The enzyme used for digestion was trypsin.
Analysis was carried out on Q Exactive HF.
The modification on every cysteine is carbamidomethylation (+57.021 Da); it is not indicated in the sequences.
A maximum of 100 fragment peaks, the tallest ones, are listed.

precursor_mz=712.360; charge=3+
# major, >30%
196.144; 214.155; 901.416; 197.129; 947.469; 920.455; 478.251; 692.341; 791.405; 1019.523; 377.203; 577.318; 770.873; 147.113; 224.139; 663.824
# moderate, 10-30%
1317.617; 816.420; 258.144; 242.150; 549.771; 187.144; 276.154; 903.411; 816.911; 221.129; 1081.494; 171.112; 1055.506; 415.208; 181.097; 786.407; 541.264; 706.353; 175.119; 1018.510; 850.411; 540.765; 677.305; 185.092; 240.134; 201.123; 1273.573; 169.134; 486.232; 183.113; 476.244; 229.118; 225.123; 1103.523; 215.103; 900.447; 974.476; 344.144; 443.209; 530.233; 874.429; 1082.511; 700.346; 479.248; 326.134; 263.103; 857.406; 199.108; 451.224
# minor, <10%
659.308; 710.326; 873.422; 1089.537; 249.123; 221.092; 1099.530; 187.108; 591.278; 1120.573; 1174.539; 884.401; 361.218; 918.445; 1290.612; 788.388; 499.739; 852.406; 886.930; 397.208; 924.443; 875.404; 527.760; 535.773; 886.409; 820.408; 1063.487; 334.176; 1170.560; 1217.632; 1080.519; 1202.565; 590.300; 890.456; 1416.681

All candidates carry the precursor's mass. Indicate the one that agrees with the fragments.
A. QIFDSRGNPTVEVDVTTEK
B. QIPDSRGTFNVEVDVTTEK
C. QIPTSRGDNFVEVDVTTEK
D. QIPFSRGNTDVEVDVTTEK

Answer: A, QIFDSRGNPTVEVDVTTEK. The b and y ion matches total 16 for A, 12 for B, 11 for C and 11 for D.

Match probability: 99%
Explained peaks: 214.155 = a2 | 901.416 = b8-NH3 | 947.469 = y17(2+) | 920.455 = y8 | 478.251 = y4 | 692.341 = y6 | 791.405 = y7 | 1019.523 = y9 | 377.203 = y3 | 577.318 = y5 | 770.873 = b14-H2O(2+) | 147.113 = y1 | 224.139 = b2-H2O | 663.824 = b12-H2O(2+) | 816.420 = y15(2+) | 258.144 = y2-H2O | 242.150 = b2 | 549.771 = b10-H2O(2+) | 276.154 = y2 | 171.112 = internal-PT-CO | 415.208 = internal-SRGN | 181.097 = internal-PT-H2O | 706.353 = prec-H2O(3+) | 201.123 = internal-TV | 486.232 = b4-H2O | 183.113 = internal-TV-H2O | 229.118 = internal-VE | 225.123 = b2-NH3 | 215.103 = internal-VD | 344.144 = internal-EVD | 326.134 = internal-EVD-H2O | 263.103 = internal-FD | 199.108 = internal-PT | 1099.530 = b10-NH3 | 187.108 = internal-VD-CO | 591.278 = b5 | 1120.573 = y10 | 361.218 = a3 | 918.445 = b8 | 499.739 = b9-NH3(2+) | 820.408 = b15-H2O(2+) | 1217.632 = y11